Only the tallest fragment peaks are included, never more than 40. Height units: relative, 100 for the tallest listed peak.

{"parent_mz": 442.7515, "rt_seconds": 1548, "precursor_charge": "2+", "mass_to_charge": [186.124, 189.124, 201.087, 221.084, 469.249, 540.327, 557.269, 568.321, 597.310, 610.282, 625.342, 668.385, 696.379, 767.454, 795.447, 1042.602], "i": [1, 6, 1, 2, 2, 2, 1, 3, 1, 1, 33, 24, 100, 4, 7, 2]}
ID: RPTGGVGAVA, 95%
Mods: none
Precursor error: +1.0 ppm
Explained intensity: 95%
Bond coverage: 5 of 9
Order taken from the database: R1-G5
Peak labels:
- 189.124: y2
- 469.249: b5
- 540.327: a6
- 568.321: b6
- 625.342: b7
- 668.385: a8
- 696.379: b8
- 767.454: a9
- 795.447: b9

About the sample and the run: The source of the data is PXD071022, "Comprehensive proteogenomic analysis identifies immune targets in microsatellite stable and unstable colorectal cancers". The analysed material came from Homo sapiens. Recorded for this sample: material: primary tumor tissue (colon); clinical group: colorectal adenocarcinoma; extract: HLA class I peptides (W6/32 immunoprecipitation). No protease was added before measurement. Spectra from Orbitrap Ascend.